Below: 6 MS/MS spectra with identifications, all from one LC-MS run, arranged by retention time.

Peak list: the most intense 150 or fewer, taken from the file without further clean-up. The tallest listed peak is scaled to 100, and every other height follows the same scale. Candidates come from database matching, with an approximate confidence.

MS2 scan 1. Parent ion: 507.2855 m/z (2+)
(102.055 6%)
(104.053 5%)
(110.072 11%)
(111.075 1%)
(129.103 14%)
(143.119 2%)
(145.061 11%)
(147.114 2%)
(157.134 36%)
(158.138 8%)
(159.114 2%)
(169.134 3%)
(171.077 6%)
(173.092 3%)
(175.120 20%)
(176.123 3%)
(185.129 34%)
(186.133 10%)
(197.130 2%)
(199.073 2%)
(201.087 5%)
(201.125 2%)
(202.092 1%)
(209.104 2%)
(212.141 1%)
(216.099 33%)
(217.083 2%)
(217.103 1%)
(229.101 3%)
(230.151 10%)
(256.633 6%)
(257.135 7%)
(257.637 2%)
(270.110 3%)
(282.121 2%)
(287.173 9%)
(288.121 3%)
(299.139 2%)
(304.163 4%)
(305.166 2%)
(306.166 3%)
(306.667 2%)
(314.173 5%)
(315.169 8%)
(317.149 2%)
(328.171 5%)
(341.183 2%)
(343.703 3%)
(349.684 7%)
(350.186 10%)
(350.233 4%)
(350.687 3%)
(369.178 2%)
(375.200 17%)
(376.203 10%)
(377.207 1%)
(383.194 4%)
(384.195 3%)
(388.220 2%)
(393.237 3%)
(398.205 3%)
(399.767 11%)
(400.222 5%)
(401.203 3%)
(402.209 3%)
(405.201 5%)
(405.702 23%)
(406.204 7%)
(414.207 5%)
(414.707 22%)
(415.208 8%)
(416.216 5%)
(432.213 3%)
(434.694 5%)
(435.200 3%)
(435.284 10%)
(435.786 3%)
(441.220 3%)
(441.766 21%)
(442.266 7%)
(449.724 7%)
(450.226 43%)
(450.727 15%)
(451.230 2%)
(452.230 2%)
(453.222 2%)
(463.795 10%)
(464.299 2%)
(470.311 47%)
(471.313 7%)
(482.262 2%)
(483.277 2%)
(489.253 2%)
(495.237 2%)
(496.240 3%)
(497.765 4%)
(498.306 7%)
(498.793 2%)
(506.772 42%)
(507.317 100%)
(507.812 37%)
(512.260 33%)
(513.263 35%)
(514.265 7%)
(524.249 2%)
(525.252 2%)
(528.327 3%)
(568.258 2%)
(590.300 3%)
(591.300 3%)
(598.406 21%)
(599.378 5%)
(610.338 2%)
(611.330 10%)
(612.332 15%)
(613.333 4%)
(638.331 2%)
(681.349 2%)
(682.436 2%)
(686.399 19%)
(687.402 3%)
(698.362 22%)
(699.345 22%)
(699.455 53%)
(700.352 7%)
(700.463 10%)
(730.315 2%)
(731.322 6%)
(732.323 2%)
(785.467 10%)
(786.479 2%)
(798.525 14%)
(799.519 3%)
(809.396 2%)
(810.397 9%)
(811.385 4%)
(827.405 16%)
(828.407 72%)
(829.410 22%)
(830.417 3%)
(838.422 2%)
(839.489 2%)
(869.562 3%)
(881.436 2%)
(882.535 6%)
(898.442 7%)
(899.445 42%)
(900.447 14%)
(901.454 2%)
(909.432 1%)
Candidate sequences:
* MPVSAKPGAR (confidence 0.90)
Bond coverage: 5 of 9
Protein match: Flagellar P-ring protein (flgI, Q72EQ3)
Neutral mass: 1012.556 Da
Identified fragments: 104.053 Imm-M; 175.120 y1; 176.123 y1 isotope; 229.101 b2; 328.171 b3; 343.703 y7 2+; 393.237 y8 2+; 441.766 y9 2+; 442.266 y9 2+ isotope; 528.327 y5; 686.399 y7; 687.402 y7 isotope; 785.467 y8
Apparently also in the isolation window: LAESVHAER (2+), giving 185.129 b2; 304.163 y2; 314.173 b3; 375.200 y3; 401.203 b4; 512.260 y4; 611.330 y5; 698.362 y6; 827.405 y7; 898.442 y8

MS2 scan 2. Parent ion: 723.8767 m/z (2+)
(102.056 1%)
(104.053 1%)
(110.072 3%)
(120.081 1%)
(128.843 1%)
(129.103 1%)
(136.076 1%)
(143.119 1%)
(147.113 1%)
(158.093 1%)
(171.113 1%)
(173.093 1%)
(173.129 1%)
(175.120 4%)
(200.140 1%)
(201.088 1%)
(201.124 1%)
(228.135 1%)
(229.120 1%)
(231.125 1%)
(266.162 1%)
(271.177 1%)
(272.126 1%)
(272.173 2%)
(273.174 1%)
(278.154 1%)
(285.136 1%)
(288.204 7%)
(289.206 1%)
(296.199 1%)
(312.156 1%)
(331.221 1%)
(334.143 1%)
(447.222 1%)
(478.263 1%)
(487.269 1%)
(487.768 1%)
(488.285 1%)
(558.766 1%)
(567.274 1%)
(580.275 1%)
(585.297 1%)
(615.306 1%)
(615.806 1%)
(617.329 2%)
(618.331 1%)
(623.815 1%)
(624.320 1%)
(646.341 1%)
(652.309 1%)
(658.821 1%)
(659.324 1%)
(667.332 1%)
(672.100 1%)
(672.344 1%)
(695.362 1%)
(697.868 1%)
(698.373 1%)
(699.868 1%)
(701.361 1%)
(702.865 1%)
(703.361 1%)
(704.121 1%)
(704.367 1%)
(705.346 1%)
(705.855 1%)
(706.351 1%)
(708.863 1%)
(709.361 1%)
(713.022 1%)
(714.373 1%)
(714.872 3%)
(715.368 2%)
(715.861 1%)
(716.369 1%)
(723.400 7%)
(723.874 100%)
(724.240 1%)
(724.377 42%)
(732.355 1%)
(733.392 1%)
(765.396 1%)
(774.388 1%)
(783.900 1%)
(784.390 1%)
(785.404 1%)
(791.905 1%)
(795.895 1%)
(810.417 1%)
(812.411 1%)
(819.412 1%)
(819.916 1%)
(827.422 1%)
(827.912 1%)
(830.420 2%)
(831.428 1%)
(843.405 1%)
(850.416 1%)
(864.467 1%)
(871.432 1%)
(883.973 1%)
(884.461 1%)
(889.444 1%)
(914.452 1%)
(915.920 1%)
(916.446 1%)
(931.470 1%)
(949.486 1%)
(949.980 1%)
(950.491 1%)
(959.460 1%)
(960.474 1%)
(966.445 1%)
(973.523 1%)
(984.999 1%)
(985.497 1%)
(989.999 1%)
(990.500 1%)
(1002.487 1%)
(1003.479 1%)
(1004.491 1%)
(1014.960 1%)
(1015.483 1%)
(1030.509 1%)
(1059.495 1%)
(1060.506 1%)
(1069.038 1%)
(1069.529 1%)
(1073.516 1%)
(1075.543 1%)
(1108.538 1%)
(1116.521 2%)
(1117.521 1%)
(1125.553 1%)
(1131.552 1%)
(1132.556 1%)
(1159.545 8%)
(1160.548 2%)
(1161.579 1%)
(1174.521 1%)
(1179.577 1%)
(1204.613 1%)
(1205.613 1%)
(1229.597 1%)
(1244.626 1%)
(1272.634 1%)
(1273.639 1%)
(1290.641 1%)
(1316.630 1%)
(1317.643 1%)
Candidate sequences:
* ISLGGMRDEAEIR (confidence 0.99)
Bond coverage: 9 of 12
Protein match: Lon protease (lon, A0A0H3A8D8)
Neutral mass: 1445.739 Da
Identified fragments: 102.056 Imm-E; 104.053 Imm-M; 143.119 LG-CO internal; 158.093 y1-NH3; 171.113 LG internal; 173.093 EA-CO internal; 173.129 a2; 175.120 y1; 201.088 EA internal; 201.124 b2; 228.135 LGG internal; 271.177 y2-NH3; 288.204 y2; 289.206 y2 isotope; 296.199 b3-H2O; 488.285 y4; 558.766 y10-NH3 2+; 567.274 y10 2+; 580.275 b11 2+; 615.306 y11-NH3 2+; 615.806 y11-NH3 2+ isotope; 617.329 y5; 618.331 y5 isotope; 623.815 y11 2+; 624.320 y11 2+ isotope; 658.821 y12-NH3 2+; 659.324 y12-NH3 2+ isotope; 667.332 y12 2+; 714.872 parent-H2O 2+; 715.368 parent-H2O 2+ isotope; 723.874 parent 2+; 724.377 parent 2+ isotope; 732.355 y6; 812.411 b8-H2O; 830.420 b8; 831.428 b8 isotope; 871.432 y7-NH3; 931.470 a9; 959.460 b9; 1030.509 b10; 1059.495 y9-NH3; 1060.506 y9-NH3 isotope; 1116.521 y10-NH3; 1117.521 y10-NH3 isotope; 1131.552 a11; 1132.556 a11 isotope; 1159.545 b11; 1160.548 b11 isotope; 1229.597 y11-NH3; 1272.634 b12; 1273.639 b12 isotope; 1316.630 y12-NH3; 1317.643 y12-NH3 isotope
Apparently also in the isolation window: ADGVHTALVPTMGYYHAGHESLMAHAR (4+), giving 585.297 y5; 652.309 b7; 765.396 b8; 914.452 y8; 1108.538 y10; 1179.577 y11

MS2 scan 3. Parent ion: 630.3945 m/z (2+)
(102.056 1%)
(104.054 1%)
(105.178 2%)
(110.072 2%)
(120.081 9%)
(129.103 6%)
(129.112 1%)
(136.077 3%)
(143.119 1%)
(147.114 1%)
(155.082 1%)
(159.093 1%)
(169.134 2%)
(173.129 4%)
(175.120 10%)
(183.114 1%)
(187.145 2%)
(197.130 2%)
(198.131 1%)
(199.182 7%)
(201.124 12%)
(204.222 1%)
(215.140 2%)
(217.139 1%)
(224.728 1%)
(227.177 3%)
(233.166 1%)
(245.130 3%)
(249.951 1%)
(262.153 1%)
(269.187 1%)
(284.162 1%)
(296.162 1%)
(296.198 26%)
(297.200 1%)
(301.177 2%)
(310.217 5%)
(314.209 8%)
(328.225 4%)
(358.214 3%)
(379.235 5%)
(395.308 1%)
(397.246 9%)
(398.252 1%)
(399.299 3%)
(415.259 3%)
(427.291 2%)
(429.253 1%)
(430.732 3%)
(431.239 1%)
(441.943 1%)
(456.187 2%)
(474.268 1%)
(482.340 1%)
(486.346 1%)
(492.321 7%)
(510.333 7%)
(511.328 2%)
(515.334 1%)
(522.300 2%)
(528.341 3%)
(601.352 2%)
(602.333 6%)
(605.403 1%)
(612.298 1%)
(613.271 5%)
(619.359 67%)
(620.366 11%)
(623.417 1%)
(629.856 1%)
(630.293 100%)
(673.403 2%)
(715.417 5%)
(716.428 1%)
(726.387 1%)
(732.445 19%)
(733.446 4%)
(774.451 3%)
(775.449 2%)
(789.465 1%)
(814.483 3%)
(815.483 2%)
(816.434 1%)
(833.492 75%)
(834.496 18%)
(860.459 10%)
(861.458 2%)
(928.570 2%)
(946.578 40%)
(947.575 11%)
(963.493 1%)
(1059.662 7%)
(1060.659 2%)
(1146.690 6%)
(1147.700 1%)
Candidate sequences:
* LSIITIPFISR (confidence 0.99)
Bond coverage: 9 of 10
Protein match: Uncharacterized protein (DVU_3250, Q726B5)
Neutral mass: 1258.774 Da
Identified fragments: 120.081 Imm-F; 173.129 a2; 175.120 y1; 183.114 b2-H2O; 187.145 IT-CO internal; 197.130 IT-H2O internal; 199.182 II-CO internal; 201.124 b2; 215.140 IT internal; 227.177 II internal; 245.130 PF internal; 262.153 y2; 296.198 b3-H2O; 297.200 b3-H2O isotope; 301.177 y5-H2O 2+; 314.209 b3; 328.225 IIT internal; 358.214 y3-NH3; 399.299 a4; 415.259 SIIT internal; 427.291 b4; 510.333 b5-H2O; 522.300 y4; 528.341 b5; 601.352 y5-H2O; 602.333 y5-NH3; 619.359 y5; 620.366 y5 isotope; 623.417 b6-H2O; 715.417 y6-NH3; 732.445 y6; 733.446 y6 isotope; 833.492 y7; 834.496 y7 isotope; 928.570 y8-H2O; 946.578 y8; 947.575 y8 isotope; 1059.662 y9; 1060.659 y9 isotope; 1146.690 y10; 1147.700 y10 isotope

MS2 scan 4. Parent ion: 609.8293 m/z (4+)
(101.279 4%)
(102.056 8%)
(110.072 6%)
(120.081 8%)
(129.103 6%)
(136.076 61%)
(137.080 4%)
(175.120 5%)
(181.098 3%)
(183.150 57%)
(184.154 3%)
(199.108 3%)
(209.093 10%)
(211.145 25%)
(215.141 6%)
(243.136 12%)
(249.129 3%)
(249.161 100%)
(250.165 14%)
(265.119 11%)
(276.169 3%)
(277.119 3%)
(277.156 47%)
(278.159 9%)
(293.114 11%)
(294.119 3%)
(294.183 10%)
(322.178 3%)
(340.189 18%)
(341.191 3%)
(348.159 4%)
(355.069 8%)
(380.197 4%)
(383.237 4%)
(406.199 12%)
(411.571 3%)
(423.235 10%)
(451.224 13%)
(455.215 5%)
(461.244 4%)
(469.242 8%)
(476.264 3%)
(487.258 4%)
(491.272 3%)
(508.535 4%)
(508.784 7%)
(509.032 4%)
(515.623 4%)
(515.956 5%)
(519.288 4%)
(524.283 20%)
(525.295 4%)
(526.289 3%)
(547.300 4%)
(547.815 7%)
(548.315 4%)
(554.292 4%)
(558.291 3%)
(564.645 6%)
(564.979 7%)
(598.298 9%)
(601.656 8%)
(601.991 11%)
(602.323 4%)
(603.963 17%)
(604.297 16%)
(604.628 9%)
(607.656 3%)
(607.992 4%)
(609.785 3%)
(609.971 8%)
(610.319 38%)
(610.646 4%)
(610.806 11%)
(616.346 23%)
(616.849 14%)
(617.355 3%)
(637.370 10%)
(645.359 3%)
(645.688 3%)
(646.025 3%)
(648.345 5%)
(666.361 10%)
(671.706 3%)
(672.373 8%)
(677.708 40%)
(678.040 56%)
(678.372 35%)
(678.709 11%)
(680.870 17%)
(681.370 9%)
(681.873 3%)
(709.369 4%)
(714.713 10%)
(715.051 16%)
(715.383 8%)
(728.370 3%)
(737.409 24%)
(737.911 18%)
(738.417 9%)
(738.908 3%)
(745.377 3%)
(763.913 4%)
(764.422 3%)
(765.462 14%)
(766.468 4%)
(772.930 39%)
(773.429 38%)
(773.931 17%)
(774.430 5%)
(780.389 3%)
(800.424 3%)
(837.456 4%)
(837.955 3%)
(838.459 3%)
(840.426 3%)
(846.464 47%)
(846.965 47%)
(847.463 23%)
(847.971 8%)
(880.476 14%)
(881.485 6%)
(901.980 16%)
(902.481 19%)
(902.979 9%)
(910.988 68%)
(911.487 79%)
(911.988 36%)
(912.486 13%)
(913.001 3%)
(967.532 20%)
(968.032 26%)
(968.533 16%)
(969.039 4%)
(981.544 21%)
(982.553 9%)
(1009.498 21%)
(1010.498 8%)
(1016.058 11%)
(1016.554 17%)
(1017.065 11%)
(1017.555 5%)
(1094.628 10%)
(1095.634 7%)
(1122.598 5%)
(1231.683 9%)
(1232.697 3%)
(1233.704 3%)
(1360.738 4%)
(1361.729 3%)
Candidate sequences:
* LYEPIEFALEHLTDKLTFTR (confidence 0.99)
Bond coverage: 18 of 19
Protein match: D-lactate dehydrogenase (cytochrome) (DVU_0253, Q72FG1)
Neutral mass: 2435.288 Da
Identified fragments: 102.056 Imm-E; 110.072 Imm-H; 120.081 Imm-F; 136.076 Imm-Y; 137.080 Imm-Y isotope; 175.120 y1; 183.150 PI-CO internal; 184.154 PI-CO internal isotope; 211.145 PI internal; 215.141 LT internal; 243.136 IE internal; 249.161 a2; 250.165 a2 isotope; 265.119 YE-CO internal; 276.169 y2; 277.119 EF internal; 277.156 b2; 278.159 b2 isotope; 293.114 YE internal; 294.119 YE internal isotope; 322.178 EPI-H2O internal; 340.189 EPI internal; 341.191 EPI internal isotope; 348.159 EFA internal; 380.197 LEH internal; 383.237 y6 2+; 406.199 b3; 423.235 y3; 461.244 IEFA internal; 487.258 PIEF internal; 491.272 y8 2+; 515.623 y13 3+; 515.956 y13 3+ isotope; 524.283 y4; 547.815 y9 2+; 548.315 y9 2+ isotope; 564.645 y14 3+; 564.979 y14 3+ isotope; 607.656 y15 3+; 607.992 y15 3+ isotope; 616.346 b5; 617.355 b5 isotope; 637.370 y5; 645.359 y16 3+; 645.688 y16 3+ isotope; 646.025 y16 3+ 2nd isotope; 677.708 y17 3+; 678.040 y17 3+ isotope; 678.372 y17 3+ 2nd isotope; 678.709 y17 3+ 3rd isotope; 680.870 y11 2+; 681.370 y11 2+ isotope; 681.873 y11 2+ 2nd isotope; 728.370 b12 2+; 737.409 y12 2+; 737.911 y12 2+ isotope; 738.417 y12 2+ 2nd isotope; 745.377 b6; 763.913 y13-H2O 2+; 765.462 y6; 766.468 y6 isotope; 772.930 y13 2+; 773.429 y13 2+ isotope; 773.931 y13 2+ 2nd isotope; 774.430 y13 2+ 3rd isotope; 837.456 y14-H2O 2+; 837.955 y14-H2O 2+ isotope; 838.459 y14-H2O 2+ 2nd isotope; 846.464 y14 2+; 846.965 y14 2+ isotope; 847.463 y14 2+ 2nd isotope; 847.971 y14 2+ 3rd isotope; 880.476 y7; 881.485 y7 isotope; 901.980 y15-H2O 2+; 902.481 y15-H2O 2+ isotope; 902.979 y15-H2O 2+ 2nd isotope; 910.988 y15 2+; 911.487 y15 2+ isotope; 911.988 y15 2+ 2nd isotope; 912.486 y15 2+ 3rd isotope; 967.532 y16 2+; 968.032 y16 2+ isotope; 968.533 y16 2+ 2nd isotope; 969.039 y16 2+ 3rd isotope; 981.544 y8; 982.553 y8 isotope; 1016.058 y17 2+; 1016.554 y17 2+ isotope; 1094.628 y9; 1095.634 y9 isotope; 1122.598 b19-H2O 2+; 1231.683 y10; 1360.738 y11

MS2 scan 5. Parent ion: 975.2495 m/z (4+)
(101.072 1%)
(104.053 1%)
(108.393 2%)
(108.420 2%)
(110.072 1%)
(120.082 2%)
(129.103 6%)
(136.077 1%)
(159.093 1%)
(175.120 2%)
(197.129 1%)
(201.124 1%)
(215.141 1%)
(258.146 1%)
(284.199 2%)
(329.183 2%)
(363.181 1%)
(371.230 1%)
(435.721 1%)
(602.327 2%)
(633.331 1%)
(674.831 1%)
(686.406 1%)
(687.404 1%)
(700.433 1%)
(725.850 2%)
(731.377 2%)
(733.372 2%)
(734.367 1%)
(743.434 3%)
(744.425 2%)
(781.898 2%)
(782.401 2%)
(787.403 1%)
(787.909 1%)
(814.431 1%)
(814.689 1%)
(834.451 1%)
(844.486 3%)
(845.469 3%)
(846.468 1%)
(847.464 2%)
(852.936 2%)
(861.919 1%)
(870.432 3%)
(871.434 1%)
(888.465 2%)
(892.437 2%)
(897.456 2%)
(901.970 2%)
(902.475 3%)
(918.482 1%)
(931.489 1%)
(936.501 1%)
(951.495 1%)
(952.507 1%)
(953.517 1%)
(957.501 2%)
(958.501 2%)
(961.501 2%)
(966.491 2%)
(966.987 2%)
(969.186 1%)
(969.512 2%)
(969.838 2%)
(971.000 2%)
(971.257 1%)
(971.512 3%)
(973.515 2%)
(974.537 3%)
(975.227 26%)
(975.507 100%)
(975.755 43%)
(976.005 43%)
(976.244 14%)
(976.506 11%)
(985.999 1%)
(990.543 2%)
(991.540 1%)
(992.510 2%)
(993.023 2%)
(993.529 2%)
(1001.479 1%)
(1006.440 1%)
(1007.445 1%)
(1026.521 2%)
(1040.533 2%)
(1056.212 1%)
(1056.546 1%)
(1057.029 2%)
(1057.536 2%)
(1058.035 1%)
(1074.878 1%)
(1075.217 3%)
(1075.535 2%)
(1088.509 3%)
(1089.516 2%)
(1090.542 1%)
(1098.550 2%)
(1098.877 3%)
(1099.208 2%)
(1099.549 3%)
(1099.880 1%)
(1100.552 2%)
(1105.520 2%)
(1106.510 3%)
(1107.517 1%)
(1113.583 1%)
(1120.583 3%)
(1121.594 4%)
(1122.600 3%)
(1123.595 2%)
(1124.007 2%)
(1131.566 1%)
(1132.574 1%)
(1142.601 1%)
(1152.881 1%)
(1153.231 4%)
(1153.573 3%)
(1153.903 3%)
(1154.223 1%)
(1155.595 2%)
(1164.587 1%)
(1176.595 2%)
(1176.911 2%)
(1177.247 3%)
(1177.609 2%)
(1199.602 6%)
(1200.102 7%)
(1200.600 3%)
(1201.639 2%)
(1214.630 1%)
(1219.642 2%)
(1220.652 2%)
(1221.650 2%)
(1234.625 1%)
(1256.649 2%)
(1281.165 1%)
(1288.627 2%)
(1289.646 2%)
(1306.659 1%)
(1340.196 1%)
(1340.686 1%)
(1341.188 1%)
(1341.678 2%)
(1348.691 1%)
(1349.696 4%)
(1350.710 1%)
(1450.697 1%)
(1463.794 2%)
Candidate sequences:
* TEEAVDAVREGTRLVEASGAALGDIVSISMHMGEQIR (confidence 0.90)
Bond coverage: 12 of 36
Protein match: Methyl-accepting chemotaxis protein (DVU_1884, Q72AV6)
Neutral mass: 3896.969 Da
Identified fragments: 101.072 Imm-Q; 104.053 Imm-M; 110.072 Imm-H; 175.120 y1; 435.721 y7 2+; 602.327 y5; 733.372 y6; 870.432 y7; 871.434 y7 isotope; 957.501 b18 2+; 966.491 b29 3+; 971.000 parent-NH3 4+; 971.257 parent-NH3 4+ isotope; 971.512 parent-NH3 4+ 2nd isotope; 985.999 b19 2+; 1001.479 y8; 1057.029 b21 2+; 1057.536 b21 2+ isotope; 1058.035 b21 2+ 2nd isotope; 1088.509 y9; 1089.516 y9 isotope; 1113.583 b22 2+; 1199.602 b24 2+; 1200.102 b24 2+ isotope; 1200.600 b24 2+ 2nd isotope; 1288.627 y11; 1340.196 b27-H2O 2+; 1340.686 b27-H2O 2+ isotope; 1341.188 b27-H2O 2+ 2nd isotope; 1341.678 b27-H2O 2+ 3rd isotope

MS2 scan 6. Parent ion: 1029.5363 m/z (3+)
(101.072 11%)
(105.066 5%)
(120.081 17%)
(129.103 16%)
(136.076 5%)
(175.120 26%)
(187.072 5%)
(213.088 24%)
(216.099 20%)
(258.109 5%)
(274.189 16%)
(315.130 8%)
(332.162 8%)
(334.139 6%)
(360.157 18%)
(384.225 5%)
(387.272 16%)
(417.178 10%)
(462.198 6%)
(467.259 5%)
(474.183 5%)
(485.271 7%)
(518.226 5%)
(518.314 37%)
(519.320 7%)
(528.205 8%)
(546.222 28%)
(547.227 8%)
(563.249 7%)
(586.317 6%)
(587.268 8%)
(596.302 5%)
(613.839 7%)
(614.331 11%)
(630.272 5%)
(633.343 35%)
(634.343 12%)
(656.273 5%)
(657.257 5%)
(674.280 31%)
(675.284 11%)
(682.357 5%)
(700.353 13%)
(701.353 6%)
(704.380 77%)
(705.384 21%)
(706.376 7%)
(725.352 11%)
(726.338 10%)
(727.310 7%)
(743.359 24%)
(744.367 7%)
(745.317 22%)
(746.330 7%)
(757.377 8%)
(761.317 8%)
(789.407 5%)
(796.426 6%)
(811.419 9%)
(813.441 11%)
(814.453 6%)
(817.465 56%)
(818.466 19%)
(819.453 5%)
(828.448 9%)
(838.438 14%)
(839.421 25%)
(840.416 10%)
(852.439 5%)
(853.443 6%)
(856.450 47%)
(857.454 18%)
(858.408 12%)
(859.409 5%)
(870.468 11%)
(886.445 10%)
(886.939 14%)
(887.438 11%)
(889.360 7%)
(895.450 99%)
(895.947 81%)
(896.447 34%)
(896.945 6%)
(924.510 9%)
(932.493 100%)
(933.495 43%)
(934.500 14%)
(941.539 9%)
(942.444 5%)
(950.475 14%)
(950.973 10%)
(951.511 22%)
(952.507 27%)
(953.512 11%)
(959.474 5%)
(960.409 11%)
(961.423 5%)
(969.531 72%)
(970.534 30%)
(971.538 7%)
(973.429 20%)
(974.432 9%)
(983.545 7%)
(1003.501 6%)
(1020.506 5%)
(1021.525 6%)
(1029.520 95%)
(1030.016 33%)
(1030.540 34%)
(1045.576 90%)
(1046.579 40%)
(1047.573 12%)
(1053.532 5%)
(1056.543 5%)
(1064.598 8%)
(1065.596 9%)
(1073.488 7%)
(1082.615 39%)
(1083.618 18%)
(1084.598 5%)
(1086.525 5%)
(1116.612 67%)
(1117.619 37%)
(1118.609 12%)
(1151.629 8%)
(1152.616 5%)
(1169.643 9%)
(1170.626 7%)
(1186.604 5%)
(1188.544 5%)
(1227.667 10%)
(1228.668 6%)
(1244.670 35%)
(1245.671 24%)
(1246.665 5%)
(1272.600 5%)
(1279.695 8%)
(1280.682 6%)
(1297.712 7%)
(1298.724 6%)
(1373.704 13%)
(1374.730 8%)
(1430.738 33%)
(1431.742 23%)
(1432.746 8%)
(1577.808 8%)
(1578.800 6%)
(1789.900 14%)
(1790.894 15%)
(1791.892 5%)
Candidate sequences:
* LGVNTEELLISQPDFGEQALDIADMLVR (confidence 0.99)
Bond coverage: 22 of 27
Protein match: Protein RecA (recA, P62214)
Neutral mass: 3085.587 Da
Identified fragments: 101.072 Imm-Q; 120.081 Imm-F; 175.120 y1; 187.072 GE internal; 213.088 PD internal; 216.099 NT internal; 258.109 EQ internal; 274.189 y2; 315.130 GEQ internal; 334.139 FGE internal; 360.157 PDF internal; 384.225 b4; 387.272 y3; 417.178 PDFG internal; 462.198 FGEQ internal; 467.259 b5-H2O; 474.183 NTEE internal; 485.271 b5; 518.314 y4; 519.320 y4 isotope; 546.222 PDFGE internal; 547.227 PDFGE internal isotope; 596.302 b6-H2O; 613.839 y11-H2O 2+; 614.331 y11-NH3 2+; 633.343 y5; 634.343 y5 isotope; 674.280 PDFGEQ internal; 675.284 PDFGEQ internal isotope; 704.380 y6; 705.384 y6 isotope; 725.352 b7-H2O; 726.338 b7-NH3; 743.359 b7; 744.367 b7 isotope; 789.407 y14 2+; 817.465 y7; 818.466 y7 isotope; 828.448 a8; 838.438 b8-H2O; 839.421 b8-NH3; 856.450 b8; 857.454 b8 isotope; 886.445 y16-H2O 2+; 886.939 y16-NH3 2+; 887.438 y16-NH3 2+ isotope; 895.450 y16 2+; 895.947 y16 2+ isotope; 896.447 y16 2+ 2nd isotope; 896.945 y16 2+ 3rd isotope; 932.493 y8; 933.495 y8 isotope; 934.500 y8 2nd isotope; 941.539 a9; 950.475 y17-H2O 2+; 950.973 y17-H2O 2+ isotope; 951.511 b9-H2O; 952.507 b9-NH3; 953.512 b9-NH3 isotope; 959.474 y17 2+; 969.531 b9; 970.534 b9 isotope; 971.538 b9 2nd isotope; 1045.576 y9; 1046.579 y9 isotope; 1064.598 b10-H2O; 1065.596 b10-NH3; 1082.615 b10; 1083.618 b10 isotope; 1116.612 y10; 1117.619 y10 isotope; 1151.629 b11-H2O; 1152.616 b11-NH3; 1169.643 b11; 1244.670 y11; 1245.671 y11 isotope; 1246.665 y11 2nd isotope; 1279.695 b12-H2O; 1280.682 b12-NH3; 1297.712 b12; 1298.724 b12 isotope; 1373.704 y12; 1430.738 y13; 1431.742 y13 isotope; 1432.746 y13 2nd isotope; 1577.808 y14; 1578.800 y14 isotope; 1789.900 y16; 1790.894 y16 isotope; 1791.892 y16 2nd isotope

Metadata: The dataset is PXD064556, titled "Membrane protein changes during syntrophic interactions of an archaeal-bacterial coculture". The study's record names Nitratidesulfovibrio vulgaris str. Hildenborough and Methanococcus maripaludis S2. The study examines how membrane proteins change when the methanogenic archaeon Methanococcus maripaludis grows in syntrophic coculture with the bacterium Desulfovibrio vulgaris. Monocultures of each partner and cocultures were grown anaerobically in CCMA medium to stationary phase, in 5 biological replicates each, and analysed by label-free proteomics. Experimental condition: material: whole cells; medium: CCMA medium, anaerobic, 37 °C; time: stationary phase. The digestion used trypsin. The peptide ions were fragmented by HCD; the mass spectrometer was Orbitrap Exploris 480.